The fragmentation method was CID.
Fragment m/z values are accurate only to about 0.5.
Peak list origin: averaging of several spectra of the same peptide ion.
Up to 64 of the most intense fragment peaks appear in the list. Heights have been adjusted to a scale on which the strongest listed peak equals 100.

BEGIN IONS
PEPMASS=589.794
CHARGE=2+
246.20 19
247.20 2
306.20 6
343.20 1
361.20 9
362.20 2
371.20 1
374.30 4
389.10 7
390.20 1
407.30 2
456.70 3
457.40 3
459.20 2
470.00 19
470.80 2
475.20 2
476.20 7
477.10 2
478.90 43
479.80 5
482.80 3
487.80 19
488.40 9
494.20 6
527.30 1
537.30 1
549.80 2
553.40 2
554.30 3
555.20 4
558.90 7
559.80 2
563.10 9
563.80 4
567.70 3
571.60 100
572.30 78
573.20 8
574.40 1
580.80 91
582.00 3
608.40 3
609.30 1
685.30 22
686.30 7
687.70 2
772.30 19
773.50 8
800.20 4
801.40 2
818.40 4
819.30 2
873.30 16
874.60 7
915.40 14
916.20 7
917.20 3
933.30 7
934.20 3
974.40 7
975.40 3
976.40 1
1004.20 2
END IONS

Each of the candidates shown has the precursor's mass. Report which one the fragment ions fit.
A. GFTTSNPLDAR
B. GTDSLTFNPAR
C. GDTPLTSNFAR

The answer is A. b and y ion matches: 16 for A, 7 for B and 4 for C.

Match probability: 0.99
Interpreted peaks: y2 246.20; y3 361.20; y5 571.60; y6 685.30; y7 772.30; y8 873.30; y9 974.40; y9^2 487.80; b3 306.20; b5 494.20; b6 608.40; b8 818.40; b9 933.30; y5-NH3 554.30; y9-H2O^2 478.90; b4-H2O 389.10; b5-H2O 476.20; b8-H2O 800.20; b9-H2O 915.40; p-H2O^2 580.80; y3 13C 362.20; b4-H2O 13C 390.20; b5-H2O 13C 477.10; b6 13C 609.30; y6 13C 686.30; b8 13C 819.30; b9 13C 934.20; y9 13C 975.40